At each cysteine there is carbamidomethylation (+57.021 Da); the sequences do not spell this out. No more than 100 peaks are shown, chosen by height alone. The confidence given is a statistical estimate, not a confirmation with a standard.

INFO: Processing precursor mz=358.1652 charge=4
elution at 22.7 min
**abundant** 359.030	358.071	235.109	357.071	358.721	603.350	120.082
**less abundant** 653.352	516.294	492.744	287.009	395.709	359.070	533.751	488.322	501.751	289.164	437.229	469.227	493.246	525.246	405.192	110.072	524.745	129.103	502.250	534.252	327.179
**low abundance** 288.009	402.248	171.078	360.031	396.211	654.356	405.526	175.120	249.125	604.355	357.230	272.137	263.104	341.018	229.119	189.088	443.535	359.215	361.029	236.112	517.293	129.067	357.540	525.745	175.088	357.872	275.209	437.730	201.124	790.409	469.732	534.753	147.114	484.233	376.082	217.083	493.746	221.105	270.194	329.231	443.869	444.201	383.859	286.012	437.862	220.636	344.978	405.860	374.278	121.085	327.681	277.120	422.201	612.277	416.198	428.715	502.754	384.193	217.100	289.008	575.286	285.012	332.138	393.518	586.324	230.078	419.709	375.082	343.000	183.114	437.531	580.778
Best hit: TDFEM[+15.9949]HHNINR
Estimated confidence: 99%
Close rivals: none close
PTMs: oxidation on M5
Molecular formula: C59H88N20O20S
Bonds covered: 10 of 10
Organism: Homo sapiens
Order taken from the database: none
Assigned peaks: imm. H at 110.07; imm. F at 120.08; imm. F iso1 at 121.09; y1 at 175.12; a2 at 189.09; b2 at 217.08; y2-NH3 at 272.14; y2 at 289.16; y5^2+ at 327.18; y5^2+ iso1 at 327.68; y6^2+ at 395.71; y6^2+ iso1 at 396.21; y3 at 402.25; y9^3+ at 405.19; y9^3+ iso1 at 405.53; y9^3+ iso2 at 405.86; y7-CH4SO^2+ at 437.23; y7-CH4SO^2+ iso1 at 437.73; y10^3+ at 443.54; y10^3+ iso1 at 443.87; y10^3+ iso2 at 444.20; y7^2+ at 469.23; y7^2+ iso1 at 469.73; y8-CH4SO^2+ at 501.75; y8-CH4SO^2+ iso1 at 502.25; y8-CH4SO^2+ iso2 at 502.75; y4 at 516.29; y4 iso1 at 517.29; y8-H2O^2+ at 524.75; y8-H2O^2+ iso1 at 525.25; y8-H2O^2+ iso2 at 525.75; y8^2+ at 533.75; y8^2+ iso1 at 534.25; y8^2+ iso2 at 534.75; y5 at 653.35; y5 iso1 at 654.36; y6 at 790.41

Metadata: Source species: Homo sapiens. The sample was digested using trypsin. Fragmentation used: HCD.